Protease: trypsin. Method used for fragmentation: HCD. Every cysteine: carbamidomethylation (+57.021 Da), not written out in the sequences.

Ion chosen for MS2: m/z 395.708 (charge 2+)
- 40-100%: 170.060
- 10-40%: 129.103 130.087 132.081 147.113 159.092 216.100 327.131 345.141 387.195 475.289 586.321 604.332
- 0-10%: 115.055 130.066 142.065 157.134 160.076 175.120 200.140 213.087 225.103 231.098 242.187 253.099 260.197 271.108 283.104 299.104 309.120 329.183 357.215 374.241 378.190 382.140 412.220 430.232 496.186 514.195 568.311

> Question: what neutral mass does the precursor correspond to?
789.401 Da, found by subtracting 1.00728 from the m/z and multiplying the difference by 2.

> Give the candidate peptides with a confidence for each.
1) WETNIK | very high

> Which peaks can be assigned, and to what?
129.103 is y1-H2O+; 130.087 is y1-NH3+; 147.113 is y1+; 159.092 is imm. W; 242.187 is y2-H2O+; 260.197 is y2+; 327.131 is ETN-H2O internal; 329.183 is TNI internal; 345.141 is ETN internal; 357.215 is y3-NH3+; 374.241 is y3+; 387.195 is parent-NH3++; 475.289 is y4+; 514.195 is b4-NH3+; 586.321 is y5-H2O+; 604.332 is y5+

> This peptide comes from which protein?
Dynein axonemal assembly factor 10 (DNAAF10, Q96MX6), residues 204 to 209.